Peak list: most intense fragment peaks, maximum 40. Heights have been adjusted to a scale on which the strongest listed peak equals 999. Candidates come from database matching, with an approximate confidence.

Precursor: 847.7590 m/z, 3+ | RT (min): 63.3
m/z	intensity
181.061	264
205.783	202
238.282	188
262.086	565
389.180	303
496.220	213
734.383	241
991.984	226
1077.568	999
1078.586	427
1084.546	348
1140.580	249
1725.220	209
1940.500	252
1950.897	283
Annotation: 1077.568 y10 | 262.086 b2 +NM[Oxidation] | 1140.580 b20++
Best hit: NM[Oxidation]IGQLQFEQMKPGSYLINASR
Confidence: possible, 60%
Precursor neutral mass: 2540.255 Da

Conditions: The sample comes from Aspergillus brasiliensis CBS 101740. Experimental condition: strain: CBS 101740; material: conidia; treatment: untreated control; dose: 0 J/cm2. Proteolysis was carried out with trypsin. The measurements were made on Q Exactive HF.